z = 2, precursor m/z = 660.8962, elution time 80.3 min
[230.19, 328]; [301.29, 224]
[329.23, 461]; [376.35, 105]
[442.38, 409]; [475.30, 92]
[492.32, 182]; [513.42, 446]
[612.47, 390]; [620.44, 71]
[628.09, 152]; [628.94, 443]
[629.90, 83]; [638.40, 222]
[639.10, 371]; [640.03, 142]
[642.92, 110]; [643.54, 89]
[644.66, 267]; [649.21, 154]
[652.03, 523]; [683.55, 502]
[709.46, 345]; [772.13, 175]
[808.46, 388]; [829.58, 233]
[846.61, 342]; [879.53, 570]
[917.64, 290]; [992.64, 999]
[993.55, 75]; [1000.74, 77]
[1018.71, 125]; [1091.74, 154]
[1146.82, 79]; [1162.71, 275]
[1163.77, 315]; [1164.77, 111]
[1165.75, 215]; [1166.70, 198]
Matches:
1) [+229.1629]-VLAVAYATQR, probability 99%
Modified residues: a TMT 6/10/11-plex tag on the N-terminus; Formula: C57[13C]4H102N15[15N]O16; Theoretical neutral mass: 1319.7764 Da; Bonds covered: 9 of 9; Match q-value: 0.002; Protein match: Dipeptidyl peptidase 3 (DPP3, Q9NY33); Residues: 412-421; Taxon: Homo sapiens; Precursor neutral mass: 1319.778 Da
Fragment ions: 475.30 (y4), 638.40 (y5), 709.46 (y6), 808.46 (y7), 879.53 (y8), 992.64 (y9), 329.23 (b1), 442.38 (b2), 513.42 (b3), 612.47 (b4), 683.55 (b5), 846.61 (b6), 917.64 (b7), 1018.71 (b8), 1146.82 (b9), 620.44 (y5-H2O), 1000.74 (b8-H2O), 301.29 (a1), 652.03 (p-H2O 2+), 993.55 (y9 13C)

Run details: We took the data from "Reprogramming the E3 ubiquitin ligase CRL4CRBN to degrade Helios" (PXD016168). Species of origin: Homo sapiens. The sample: run type: fraction series; strain: Jurkat; material: cells; health: T-cell acute lymphoblastic leukemia cell line; time: 4 hours; tmt channels: vehicle (DMSO) x3, ALV1 1 µM, ALV2 1 µM; fraction: 16. Protease for the digest: trypsin. Note that the data were acquired on Orbitrap Fusion Lumos with CID fragmentation. Fragment tolerance: 0.5 m/z.